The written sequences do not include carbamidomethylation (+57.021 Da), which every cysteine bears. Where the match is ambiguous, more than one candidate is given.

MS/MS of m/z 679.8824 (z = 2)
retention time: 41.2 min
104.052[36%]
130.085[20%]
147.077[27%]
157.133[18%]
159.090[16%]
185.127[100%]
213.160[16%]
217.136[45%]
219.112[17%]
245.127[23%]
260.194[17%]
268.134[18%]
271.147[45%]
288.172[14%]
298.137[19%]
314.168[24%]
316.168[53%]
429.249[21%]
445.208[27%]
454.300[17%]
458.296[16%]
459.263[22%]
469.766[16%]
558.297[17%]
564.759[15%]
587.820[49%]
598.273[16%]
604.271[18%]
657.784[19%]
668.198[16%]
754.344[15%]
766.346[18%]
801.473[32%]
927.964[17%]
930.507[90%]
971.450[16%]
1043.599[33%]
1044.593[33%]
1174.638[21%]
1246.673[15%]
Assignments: 260.19 = y2 +LK, 801.47 = y7, 930.51 = y8 +E, 1043.60 = y9 +L, 1174.64 = y10 +M, 587.82 = y10++, 185.13 = b2 +LA, 316.17 = b3 +M, 429.25 = b4 +L, 558.30 = b5 +E, 130.09 = y1-NH3, 157.13 = a2, 288.17 = a3, 445.21 = int. AMLE, 104.05 = imm M
Interpretation: LAMLEEDLLALK [high, 90%]
Calculated monoisotopic mass: 1357.7527 Da
Explained intensity: 51%
Cleavages seen: 5 of 11
Protein match: 3-hydroxyisobutyryl-CoA hydrolase, mitochondrial (HIBCH, Q6NVY1)
Location: 222-233
Protein's organism: Homo sapiens
Residues the ladder does not order: L1-A2, E6-A10, L11-K12

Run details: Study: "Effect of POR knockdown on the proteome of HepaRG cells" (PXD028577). The biological material was derived from Homo sapiens. Recorded for this sample: strain: HepaRG; material: differentiated HepaRG cells. Proteolysis was carried out with trypsin. For these measurements the instrument was 6550 iFunnel Q-TOF LC/MS.